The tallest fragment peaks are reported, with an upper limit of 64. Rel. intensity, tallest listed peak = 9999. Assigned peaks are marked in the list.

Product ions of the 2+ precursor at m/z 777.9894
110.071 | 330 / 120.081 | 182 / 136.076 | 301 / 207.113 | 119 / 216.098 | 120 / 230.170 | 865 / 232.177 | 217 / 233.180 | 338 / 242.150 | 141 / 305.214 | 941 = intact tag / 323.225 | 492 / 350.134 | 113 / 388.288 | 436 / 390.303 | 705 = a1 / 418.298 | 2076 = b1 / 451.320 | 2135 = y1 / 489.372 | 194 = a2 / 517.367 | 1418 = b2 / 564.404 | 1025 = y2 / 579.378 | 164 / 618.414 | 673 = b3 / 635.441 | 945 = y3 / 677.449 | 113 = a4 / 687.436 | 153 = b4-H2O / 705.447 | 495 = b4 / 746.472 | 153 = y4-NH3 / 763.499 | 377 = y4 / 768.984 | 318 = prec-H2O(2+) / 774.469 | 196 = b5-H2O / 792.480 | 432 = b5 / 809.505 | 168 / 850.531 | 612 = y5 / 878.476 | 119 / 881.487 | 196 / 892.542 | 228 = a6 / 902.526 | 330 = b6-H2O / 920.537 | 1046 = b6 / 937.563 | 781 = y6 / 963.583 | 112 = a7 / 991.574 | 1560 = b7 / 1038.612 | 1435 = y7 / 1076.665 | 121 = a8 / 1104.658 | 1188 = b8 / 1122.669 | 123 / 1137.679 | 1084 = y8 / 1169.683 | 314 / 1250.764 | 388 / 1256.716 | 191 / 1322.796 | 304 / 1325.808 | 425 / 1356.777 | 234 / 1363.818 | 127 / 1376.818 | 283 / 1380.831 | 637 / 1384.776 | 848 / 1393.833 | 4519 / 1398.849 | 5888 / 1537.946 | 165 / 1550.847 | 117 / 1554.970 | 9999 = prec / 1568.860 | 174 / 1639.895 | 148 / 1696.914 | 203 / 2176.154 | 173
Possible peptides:
1) [TMTpro]-LVTSSQALK[TMTpro] | 0.99
Mods: a TMTpro tag on the N-terminus and a TMTpro tag on K9
Molecular formula: C57[13C]14H125N13[15N]4O20
Calculated monoisotopic mass: 1553.9638 Da
Error: +0.3 ppm
Backbone bonds with an ion: 8 of 8
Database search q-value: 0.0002

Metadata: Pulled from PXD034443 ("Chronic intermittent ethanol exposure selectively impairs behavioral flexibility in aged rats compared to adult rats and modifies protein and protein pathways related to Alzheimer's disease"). The sample material stems from Rattus norvegicus. Sample conditions: material: hippocampus; time: young adult (8 weeks old at start); tmt mix: ethanol gavage and water gavage rats; fraction: 16. Protease: trypsin. The instrument was Q Exactive HF.